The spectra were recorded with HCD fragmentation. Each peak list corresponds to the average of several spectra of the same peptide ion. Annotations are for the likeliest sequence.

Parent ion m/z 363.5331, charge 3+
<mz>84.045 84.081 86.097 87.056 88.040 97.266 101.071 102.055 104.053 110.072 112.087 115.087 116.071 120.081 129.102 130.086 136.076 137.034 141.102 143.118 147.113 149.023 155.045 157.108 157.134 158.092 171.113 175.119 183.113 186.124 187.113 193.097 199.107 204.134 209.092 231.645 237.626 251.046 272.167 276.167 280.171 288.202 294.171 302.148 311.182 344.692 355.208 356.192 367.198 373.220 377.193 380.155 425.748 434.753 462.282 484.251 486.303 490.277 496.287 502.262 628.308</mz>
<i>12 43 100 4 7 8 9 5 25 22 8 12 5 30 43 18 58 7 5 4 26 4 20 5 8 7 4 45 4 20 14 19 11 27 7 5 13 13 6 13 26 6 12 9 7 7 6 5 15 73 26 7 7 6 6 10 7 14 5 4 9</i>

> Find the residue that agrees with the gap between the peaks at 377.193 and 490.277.
gap=113.084; residue=leucine or isoleucine (L/I); residue mass=113.084

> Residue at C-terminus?
Residue: arginine (R).

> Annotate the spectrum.
175.119: y1 +R; 276.167: y2 +T; 373.220: y3 +P; 187.113: y3^2; 502.262: y4 +E; 434.753: y7^2 +RLP; 377.193: b3 +GYR; 490.277: b4 +L; 294.171: b5^2 +P; 157.108: y1-18; 158.092: y1-17; 355.208: y3-18; 356.192: y3-17; 484.251: y4-18; 425.748: y7-18^2; 193.097: a2; 462.282: a4; 171.113: int PT-28; 199.107: int PT; 496.287: int RLPE; 84.045: immonium E-18; 86.097: immonium L/I; 102.055: immonium E; 112.087: immonium R-17; 136.076: immonium Y

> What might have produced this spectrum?
1) GYRLPEPTR: 99%